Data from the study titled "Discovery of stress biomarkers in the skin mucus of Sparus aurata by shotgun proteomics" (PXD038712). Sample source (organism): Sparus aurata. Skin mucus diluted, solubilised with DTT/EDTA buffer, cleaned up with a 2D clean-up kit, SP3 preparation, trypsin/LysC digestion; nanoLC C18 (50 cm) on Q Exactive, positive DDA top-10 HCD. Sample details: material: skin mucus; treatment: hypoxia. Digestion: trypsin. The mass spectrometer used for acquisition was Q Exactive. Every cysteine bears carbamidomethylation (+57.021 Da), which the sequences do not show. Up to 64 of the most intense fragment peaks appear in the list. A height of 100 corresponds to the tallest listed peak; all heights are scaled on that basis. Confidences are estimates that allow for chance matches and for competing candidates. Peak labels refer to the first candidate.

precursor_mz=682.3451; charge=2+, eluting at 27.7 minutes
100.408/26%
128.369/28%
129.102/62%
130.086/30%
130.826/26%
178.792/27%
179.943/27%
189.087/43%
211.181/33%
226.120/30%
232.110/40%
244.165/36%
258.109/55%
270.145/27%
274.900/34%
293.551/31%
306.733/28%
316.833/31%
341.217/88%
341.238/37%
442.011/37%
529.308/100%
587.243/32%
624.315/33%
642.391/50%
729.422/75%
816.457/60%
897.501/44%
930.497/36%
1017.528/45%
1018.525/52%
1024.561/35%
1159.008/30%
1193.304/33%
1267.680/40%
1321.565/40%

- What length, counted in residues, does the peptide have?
  Number of residues: 14.

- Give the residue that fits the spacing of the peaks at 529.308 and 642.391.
  The interval measures 113.083 and matches leucine or isoleucine (L/I), residue mass 113.084.

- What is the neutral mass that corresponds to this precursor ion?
  1362.676 Da, which is the difference m/z − 1.00728 multiplied by 2.

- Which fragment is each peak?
  529.31 y5, 729.42 y7, 816.46 y8, 258.11 b3-H2O, 1018.53 y10 13C, 642.39 y6, 1017.53 y10, 189.09 b2, 930.50 y9

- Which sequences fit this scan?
  TSSASNSSLPAVSR [almost certain, 99%]

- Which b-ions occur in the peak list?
  b2.

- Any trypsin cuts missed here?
  There are none.

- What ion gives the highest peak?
  The annotation at m/z 529.308 is y5, which stands for the last 5 residues (PAVSR), charge 1+.